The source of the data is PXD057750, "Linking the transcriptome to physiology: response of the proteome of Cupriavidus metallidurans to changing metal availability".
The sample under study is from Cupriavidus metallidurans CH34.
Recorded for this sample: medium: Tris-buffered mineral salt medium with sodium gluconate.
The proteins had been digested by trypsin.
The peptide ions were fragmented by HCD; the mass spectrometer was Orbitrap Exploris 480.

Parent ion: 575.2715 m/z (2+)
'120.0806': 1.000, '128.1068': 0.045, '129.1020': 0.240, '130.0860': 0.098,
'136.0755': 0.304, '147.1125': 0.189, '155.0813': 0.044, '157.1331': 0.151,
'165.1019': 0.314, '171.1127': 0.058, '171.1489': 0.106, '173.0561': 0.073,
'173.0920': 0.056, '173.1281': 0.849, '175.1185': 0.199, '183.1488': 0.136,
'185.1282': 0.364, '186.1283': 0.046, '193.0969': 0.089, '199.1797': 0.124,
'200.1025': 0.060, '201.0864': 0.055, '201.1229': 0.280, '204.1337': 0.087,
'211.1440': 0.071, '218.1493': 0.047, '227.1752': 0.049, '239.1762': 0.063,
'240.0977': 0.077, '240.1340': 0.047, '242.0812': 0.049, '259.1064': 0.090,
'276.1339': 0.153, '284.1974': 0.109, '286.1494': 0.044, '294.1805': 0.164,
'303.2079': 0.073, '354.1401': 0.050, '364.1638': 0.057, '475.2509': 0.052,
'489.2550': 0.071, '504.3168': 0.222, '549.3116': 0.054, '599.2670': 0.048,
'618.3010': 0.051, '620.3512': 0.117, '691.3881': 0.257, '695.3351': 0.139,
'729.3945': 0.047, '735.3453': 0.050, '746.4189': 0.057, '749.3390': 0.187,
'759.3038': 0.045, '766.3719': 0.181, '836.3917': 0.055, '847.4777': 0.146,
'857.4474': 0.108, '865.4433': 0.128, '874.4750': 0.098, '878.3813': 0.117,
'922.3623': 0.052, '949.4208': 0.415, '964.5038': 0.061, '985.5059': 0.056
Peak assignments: 173.13 a2; 175.12 y1; 201.12 b2; 286.15 y2-17; 489.26 y3; 618.30 y4; 749.34 y5; 878.38 y6; 949.42 y7
Candidate peptides:
- SIAEMEWQR (prob. 0.99)
Modified residues: none
Theoretical neutral mass: 1148.5284 Da
Mass error: +0.0 ppm
Intensity explained: 25%
Bonds covered: 6 of 8
Species: Cupriavidus metallidurans
Observed mass: 1148.528 Da
Another precursor seems to contribute: IAVVAGYGDVGK, 2+, precursor 574.82. Ions: 147.11 y1; 185.13 b2; 204.13 y2; 284.20 b3; 475.25 y5; 695.34 y7; 766.37 y8; 865.44 y9; 964.50 y10